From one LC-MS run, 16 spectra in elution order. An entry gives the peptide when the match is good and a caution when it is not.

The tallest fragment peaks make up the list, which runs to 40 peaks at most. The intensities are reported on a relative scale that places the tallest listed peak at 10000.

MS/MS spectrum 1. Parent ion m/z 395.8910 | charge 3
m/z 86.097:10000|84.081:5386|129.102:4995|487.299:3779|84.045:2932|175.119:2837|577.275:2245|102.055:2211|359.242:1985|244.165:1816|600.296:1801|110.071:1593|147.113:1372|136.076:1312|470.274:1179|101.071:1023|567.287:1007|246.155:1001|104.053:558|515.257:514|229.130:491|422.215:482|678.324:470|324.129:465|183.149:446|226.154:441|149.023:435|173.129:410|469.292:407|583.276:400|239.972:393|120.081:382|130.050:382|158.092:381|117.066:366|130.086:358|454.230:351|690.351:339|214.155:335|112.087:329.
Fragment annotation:
  175.119 y1 +R
  246.155 y2 +A
  359.242 y3 +I
  487.299 y4 +Q
  600.296 b5
  158.092 y1-NH3
  229.130 y2-NH3
  470.274 y4-NH3
  454.230 b4-NH3
  583.276 b5-NH3
  84.045 immonium E-H2O
  84.081 immonium K-NH3
  86.097 immonium L/I
  101.071 immonium Q
  102.055 immonium E
  112.087 immonium R-NH3
Suggested sequence: KVENEVQIAR (confidence 99%)
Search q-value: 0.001
Residues the ladder does not order: K1-E5

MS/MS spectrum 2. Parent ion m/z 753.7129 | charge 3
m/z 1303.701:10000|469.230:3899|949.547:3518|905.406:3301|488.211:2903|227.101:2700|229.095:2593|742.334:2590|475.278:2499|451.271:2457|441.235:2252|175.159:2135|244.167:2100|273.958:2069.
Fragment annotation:
  244.167 y2 +PK
  949.547 y9
  475.278 y9++
  1303.701 y13
  488.211 b5
  227.101 internal PE
  229.095 internal NN
  441.235 internal TPEL
  451.271 internal PPQK
  469.230 internal PELE
Suggested sequence: SANNTPELEPGAEPPQKSPAPK (confidence 60%) or another sequence or form (confidence 40%)

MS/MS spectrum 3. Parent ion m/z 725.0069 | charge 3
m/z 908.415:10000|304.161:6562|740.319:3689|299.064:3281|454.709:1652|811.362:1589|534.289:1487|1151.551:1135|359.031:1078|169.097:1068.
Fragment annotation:
  304.161 y2 +ER
  740.319 y6
  811.362 y7 +A
  908.415 y8 +P
  454.709 y8++
  534.289 b4
  169.097 internal PA
Suggested sequence: KLEYPTNSASSSPASSFDER (confidence 90%)
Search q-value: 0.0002
Residues the ladder does not order: K1-Y4, P5-S12, S15-D18, E19-R20

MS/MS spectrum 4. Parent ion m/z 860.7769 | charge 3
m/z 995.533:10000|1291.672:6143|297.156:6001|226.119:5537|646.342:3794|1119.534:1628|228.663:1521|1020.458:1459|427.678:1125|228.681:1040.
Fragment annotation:
  995.533 y9
  1291.672 y12 +PQA
  646.342 y12++
  1020.458 b10
  1119.534 b11 +V
  226.119 internal PQ
  297.156 internal APQ
Suggested sequence: SAQFTGQTAQVVAPQAPVQNQNAPK (confidence 60%) or another sequence or form (confidence 40%)

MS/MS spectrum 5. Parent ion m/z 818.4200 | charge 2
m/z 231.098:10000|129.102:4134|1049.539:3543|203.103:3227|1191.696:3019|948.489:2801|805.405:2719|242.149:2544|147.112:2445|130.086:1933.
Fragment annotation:
  147.112 y1 +K
  948.489 y8
  1049.539 y9 +T
  231.098 b2 +TE
  129.102 y1-H2O
  130.086 y1-NH3
  203.103 a2
Suggested sequence: TELDKTEEEISTLK (confidence 90%)
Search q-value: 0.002
Residues the ladder does not order: T1-E2, L3-K5, E7-L13

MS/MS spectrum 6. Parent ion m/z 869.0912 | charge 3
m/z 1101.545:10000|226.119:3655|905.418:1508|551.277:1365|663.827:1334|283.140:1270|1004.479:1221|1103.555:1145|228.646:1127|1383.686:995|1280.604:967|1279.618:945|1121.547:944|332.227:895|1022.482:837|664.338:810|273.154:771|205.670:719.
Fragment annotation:
  332.227 y3 +KGK
  905.418 y8
  1004.479 y9 +V
  1101.545 y10 +P
  551.277 y10++
  663.827 y12++ +PQ
  1383.686 y13 +G
  1022.482 b9
  1121.547 b10 +V
  1279.618 b12 +TG
  226.119 b2-H2O
  1103.555 b10-H2O
  283.140 internal GPQ
Suggested sequence: DKSNTLESFVTGPQPVEEADEKGK (confidence 90%)
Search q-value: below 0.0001
Residues the ladder does not order: D1-F9, P13-Q14, E17-E21, K22-K24

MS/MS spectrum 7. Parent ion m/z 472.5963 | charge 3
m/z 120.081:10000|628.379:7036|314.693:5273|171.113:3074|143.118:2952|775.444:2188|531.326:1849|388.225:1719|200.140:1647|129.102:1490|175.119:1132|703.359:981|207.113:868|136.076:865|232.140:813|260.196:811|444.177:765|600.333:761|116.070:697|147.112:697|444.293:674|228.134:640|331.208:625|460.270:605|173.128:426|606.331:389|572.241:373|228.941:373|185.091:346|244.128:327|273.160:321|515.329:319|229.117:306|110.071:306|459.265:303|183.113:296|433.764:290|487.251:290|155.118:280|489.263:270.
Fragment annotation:
  147.112 y1 +K
  260.196 y2 +L
  489.263 y4 +ND
  703.359 y6 +DV
  244.128 b2 +DK
  487.251 b5 +TAA
  600.333 b6 +L
  129.102 y1-H2O
Suggested sequence: DKTAALLDVNDLK (confidence 90%)
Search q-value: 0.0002
Residues the ladder does not order: D1-K2, T3-A5, D8-V9, N10-D11

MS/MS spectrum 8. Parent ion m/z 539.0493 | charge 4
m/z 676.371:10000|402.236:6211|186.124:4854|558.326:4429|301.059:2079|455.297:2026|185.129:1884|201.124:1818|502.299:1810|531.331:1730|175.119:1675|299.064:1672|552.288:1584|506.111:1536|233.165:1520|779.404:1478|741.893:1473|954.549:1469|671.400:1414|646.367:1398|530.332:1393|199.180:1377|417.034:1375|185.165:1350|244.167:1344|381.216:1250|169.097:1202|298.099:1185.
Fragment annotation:
  402.236 y4
  530.332 y5 +K
  676.371 y13++
  741.893 y14++ +M
  558.326 b6
Suggested sequence: SKLAASIMGGLENTHIKPGTK (confidence 90%)
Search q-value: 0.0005
Residues the ladder does not order: S1-S6, G9-I16, P18-K21

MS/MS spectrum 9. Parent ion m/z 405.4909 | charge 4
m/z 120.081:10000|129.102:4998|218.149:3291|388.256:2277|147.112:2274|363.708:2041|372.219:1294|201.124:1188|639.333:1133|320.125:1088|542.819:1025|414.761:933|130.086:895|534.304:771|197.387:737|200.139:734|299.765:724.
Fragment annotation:
  147.112 y1 +K
  218.149 y2 +A
  388.256 y4 +GL
  372.219 b6++
  542.819 b9++ +IID
  129.102 y1-H2O
  130.086 y1-NH3
  200.139 y2-H2O
  201.124 y2-NH3
  120.081 b2-H2O++
  363.708 b6-NH3++
  534.304 b9-NH3++
  320.125 internal DFG
Suggested sequence: KQHVLHIIDFGLAK (confidence 90%)
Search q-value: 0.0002
Residues the ladder does not order: K1-H6, I7-D9, G11-L12

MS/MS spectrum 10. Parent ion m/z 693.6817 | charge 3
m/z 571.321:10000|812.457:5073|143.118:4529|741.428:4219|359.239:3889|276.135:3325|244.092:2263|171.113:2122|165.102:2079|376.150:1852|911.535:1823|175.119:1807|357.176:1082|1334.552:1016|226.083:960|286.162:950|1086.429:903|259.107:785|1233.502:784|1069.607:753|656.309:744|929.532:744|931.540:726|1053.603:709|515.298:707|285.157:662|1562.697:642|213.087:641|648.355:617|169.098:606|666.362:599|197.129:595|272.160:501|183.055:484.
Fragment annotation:
  175.119 y1 +R
  359.239 y3 +LA
  571.321 y5 +PD
  286.162 y5++
  741.428 y7 +GI
  812.457 y8 +A
  911.535 y9 +V
  1069.607 y11 +SA
  171.113 b2 +GL
  285.157 b3 +N
  143.118 a2
  213.087 internal PD
  226.083 internal NE-H2O
  244.092 internal NE
  357.176 internal LNE
Suggested sequence: GLNEC[Carbamidomethyl]GIEHSAVAGIPDLAR (confidence 90%)
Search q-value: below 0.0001
Residues the ladder does not order: G1-L2, E4-H9, S10-A11, G14-I15, P16-D17, L18-A19

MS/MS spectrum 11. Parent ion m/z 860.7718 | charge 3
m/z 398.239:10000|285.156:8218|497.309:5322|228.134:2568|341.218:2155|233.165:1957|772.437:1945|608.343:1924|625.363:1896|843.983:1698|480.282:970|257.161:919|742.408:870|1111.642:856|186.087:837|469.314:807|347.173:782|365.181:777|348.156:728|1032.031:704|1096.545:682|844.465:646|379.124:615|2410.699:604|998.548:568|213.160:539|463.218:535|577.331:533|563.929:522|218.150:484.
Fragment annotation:
  218.150 y2 +AK
  742.408 y7
  998.548 y10 +GAK
  1111.642 y11 +L
  843.983 y16++
  1032.031 y19++ +C[Carbamidomethyl]SE
  1096.545 y20++ +E
  233.165 a2
Suggested sequence: LFQEC[Carbamidomethyl]SEPTYTILGAKPNVVDAK (confidence 90%)
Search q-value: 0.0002
Residues the ladder does not order: L1-Q3, C5-E7, P8-I12, G14-K16, P17-D21, A22-K23

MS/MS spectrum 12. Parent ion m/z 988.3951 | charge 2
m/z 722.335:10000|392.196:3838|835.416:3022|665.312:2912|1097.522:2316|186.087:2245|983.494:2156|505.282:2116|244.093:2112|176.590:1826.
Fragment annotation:
  392.196 y3 +NMK
  505.282 y4 +I
  665.312 y5 +C[Carbamidomethyl]
  722.335 y6 +G
  835.416 y7 +L
  1097.522 y9 +DF
  186.087 b2 +AN
Suggested sequence: ANSDDC[Carbamidomethyl]TDDFLGC[Carbamidomethyl]INMK (confidence 90%)
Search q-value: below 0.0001
Residues the ladder does not order: A1-N2, S3-D8, D9-F10, N15-K17

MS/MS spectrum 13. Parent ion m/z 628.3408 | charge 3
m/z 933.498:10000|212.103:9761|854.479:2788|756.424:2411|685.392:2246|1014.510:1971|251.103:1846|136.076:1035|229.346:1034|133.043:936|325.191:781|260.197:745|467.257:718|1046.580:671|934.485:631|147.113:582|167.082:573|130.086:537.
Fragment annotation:
  147.113 y1 +K
  260.197 y2 +I
  854.479 y7
  1014.510 y8 +C[Carbamidomethyl]
  685.392 b6
  756.424 b7 +A
  130.086 y1-NH3
  133.043 immonium C(cam)
  136.076 immonium Y
Suggested sequence: KLSLNEALC[Carbamidomethyl]GYNFLIK (confidence 90%)
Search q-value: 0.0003
Residues the ladder does not order: K1-E6, G10-L14

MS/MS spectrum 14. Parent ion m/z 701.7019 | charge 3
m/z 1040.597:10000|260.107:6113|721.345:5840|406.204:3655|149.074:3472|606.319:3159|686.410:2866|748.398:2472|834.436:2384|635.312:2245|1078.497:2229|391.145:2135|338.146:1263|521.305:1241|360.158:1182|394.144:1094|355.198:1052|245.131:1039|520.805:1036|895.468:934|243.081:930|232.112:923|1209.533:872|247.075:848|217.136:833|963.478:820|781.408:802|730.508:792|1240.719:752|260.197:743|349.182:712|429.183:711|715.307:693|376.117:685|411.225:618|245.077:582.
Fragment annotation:
  260.197 y2 +LK
  686.410 y6
  1040.597 y9 +PEK
  520.805 y9++
  1240.719 y11 +SI
  260.107 b2 +MQ
  391.145 b3 +M
  243.081 b2-NH3
  232.112 a2
  355.198 internal PEK
  360.158 internal LMD
  521.305 y9++ iso1
Suggested sequence: MQMLMDLSIPEKPESLLK (confidence 90%)
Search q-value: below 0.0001
Residues the ladder does not order: M1-Q2, L4-L7, S8-I9, P10-K12, P13-L16, L17-K18
Apparently also in the isolation window: EHAPSIIFMDEIDSIGSSR [z=3] - b3 338.146, y3 349.182, y4 406.204, y6 606.319, b6 635.312, y7 721.345, b7 748.398, y8 834.436, b8 895.468, y9 963.478, y10 1078.497

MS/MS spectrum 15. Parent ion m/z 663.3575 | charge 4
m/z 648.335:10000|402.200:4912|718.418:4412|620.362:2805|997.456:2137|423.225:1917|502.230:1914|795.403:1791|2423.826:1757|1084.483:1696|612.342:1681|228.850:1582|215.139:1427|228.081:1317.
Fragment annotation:
  423.225 y3 +FEK
  648.335 y5 +PQ
  795.403 y6 +F
  997.456 y8 +DS
  1084.483 y9 +S
  402.200 b4
  612.342 b6 +PI
  620.362 b12++
  718.418 b14-H2O++
  215.139 internal LT
  502.230 internal PQFE
Suggested sequence: SKGEPIKPFAAILTLSDSFPQFEK (confidence 90%)
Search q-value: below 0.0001
Residues the ladder does not order: S1-E4, P5-I6, K7-I12, L13-L15, D17-S18, P20-Q21, F22-K24

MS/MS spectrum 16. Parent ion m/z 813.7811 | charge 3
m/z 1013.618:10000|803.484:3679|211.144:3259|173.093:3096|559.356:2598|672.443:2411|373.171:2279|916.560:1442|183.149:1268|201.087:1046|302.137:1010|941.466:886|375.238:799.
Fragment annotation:
  375.238 y3 +SLR
  559.356 y5 +IA
  672.443 y6 +I
  803.484 y7 +M
  916.560 y8 +L
  1013.618 y9 +P
  173.093 b2 +TA
  302.137 b3 +E
  373.171 b4 +A
  183.149 internal LP-CO
  201.087 internal AE
  211.144 internal LP
Suggested sequence: TAEAINDLNKENLPLMIIASLR (confidence 90%)
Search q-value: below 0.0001
Residues the ladder does not order: T1-A2, I5-L13, I18-A19, S20-R22

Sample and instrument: Material from Caenorhabditis elegans was analysed. Sample details: material: whole animals, neuronal proteins labelled by TurboID; genotype: pan-neuronal pkc-1(A160E) gain of function; pan-neuronal TurboID; time: young adult; extract: streptavidin-enriched proteins, total peptides. Protease for the digest: trypsin. The fragmentation method was HCD, and the measurements were made on Q Exactive HF.